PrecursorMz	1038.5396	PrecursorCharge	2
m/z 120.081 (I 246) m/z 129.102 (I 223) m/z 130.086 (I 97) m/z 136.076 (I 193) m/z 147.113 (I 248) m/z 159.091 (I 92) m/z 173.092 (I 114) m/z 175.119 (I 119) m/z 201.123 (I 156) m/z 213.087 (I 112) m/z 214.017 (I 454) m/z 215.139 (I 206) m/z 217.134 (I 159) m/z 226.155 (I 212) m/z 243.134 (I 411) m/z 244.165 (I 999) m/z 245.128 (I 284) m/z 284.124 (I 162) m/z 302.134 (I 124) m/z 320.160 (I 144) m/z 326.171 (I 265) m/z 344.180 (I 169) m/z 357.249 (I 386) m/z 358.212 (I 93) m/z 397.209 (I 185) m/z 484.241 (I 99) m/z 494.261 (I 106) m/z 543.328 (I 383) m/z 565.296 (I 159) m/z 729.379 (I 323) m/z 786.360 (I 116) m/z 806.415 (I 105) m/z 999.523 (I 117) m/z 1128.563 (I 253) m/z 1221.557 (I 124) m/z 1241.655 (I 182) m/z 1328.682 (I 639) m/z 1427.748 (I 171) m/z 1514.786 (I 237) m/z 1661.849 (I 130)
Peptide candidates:
- IETAFSVSLEDNQVWLPK [0.99]
Mods: none
Elemental formula: C95H146N22O30
Error: +3.4 ppm
Share of listed intensity explained: 73%
Bond coverage: 13 of 17
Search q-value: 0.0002
Precursor neutral mass: 2075.065 Da
Residues whose order the peaks leave open: I1-E2, D11-V14
Interpreted peaks: 147.113 -> y1+; 244.165 -> y2+; 357.249 -> y3+; 543.328 -> y4+; 999.523 -> y8+; 1128.563 -> y9+; 1241.655 -> y10+; 1328.682 -> y11+; 1427.748 -> y12+; 1514.786 -> y13+; 1661.849 -> y14+; 243.134 -> b2+; 344.180 -> b3+; 129.102 -> y1-H2O+; 130.086 -> y1-NH3+; 226.155 -> y2-H2O+; 326.171 -> b3-H2O+; 397.209 -> b4-H2O+; 215.139 -> a2+; 173.092 -> TA internal; 201.123 -> SL internal; 284.124 -> ETA-H2O internal; 302.134 -> ETA internal; 320.160 -> TAF internal; 120.081 -> imm F; 159.091 -> imm W

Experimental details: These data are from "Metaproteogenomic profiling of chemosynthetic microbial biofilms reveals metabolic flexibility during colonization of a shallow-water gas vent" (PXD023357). Protease used: trypsin.